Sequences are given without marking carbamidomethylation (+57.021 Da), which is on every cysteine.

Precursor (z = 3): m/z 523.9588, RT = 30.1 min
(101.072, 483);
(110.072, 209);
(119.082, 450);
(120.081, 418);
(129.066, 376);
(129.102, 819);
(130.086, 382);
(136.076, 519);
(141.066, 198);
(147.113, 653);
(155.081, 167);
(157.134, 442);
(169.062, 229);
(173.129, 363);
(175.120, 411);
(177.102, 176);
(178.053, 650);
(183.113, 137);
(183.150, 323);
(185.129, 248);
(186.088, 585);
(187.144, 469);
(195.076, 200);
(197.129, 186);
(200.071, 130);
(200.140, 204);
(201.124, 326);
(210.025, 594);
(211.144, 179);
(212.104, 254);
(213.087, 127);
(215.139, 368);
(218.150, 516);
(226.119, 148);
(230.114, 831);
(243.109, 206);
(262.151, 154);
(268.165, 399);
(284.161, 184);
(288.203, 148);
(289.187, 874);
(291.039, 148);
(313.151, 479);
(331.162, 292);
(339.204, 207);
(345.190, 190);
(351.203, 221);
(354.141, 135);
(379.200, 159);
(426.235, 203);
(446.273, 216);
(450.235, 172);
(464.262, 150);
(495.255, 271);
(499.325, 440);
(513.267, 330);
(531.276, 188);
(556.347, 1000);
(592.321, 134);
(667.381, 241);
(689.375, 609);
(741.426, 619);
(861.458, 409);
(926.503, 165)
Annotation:
ion	m/z
immonium Q	101.072
y1-H2O	129.102
y1-NH3	130.086
y1	147.113
y2-H2O	200.140
y2-NH3	201.124
b2-H2O	212.104
b2-NH3	213.087
y2	218.150
b2	230.114
int. GQG	243.109
int. GPI	268.165
y3	289.187
b3-H2O	313.151
b3	331.162
int. GPIA	339.204
b4-H2O	426.235
y5	499.325
b5-H2O	513.267
b5	531.276
y6	556.347
y7-NH3	667.381
y8	741.426
y10	926.503
Peptide candidates:
* TQTISLGQGQGPIAAK (99%)
Modifications: none; Molecular formula: C67H116N20O23; Calculated monoisotopic mass: 1568.8522 Da; Precursor error: +1.5 ppm; Explained intensity: 47%; From protein: Dynein axonemal heavy chain 3 (DNAH3, Q8TD57); Organism: Homo sapiens; Observed mass: 1568.855 Da

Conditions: Organism(s): Homo sapiens. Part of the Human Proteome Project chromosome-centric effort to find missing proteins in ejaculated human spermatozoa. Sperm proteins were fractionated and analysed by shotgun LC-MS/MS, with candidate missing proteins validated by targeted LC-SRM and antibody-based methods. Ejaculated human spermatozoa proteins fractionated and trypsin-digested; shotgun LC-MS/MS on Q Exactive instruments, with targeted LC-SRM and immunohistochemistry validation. The sample: material: ejaculated spermatozoa. The proteins had been digested by trypsin. For these spectra the fragmentation method was HCD.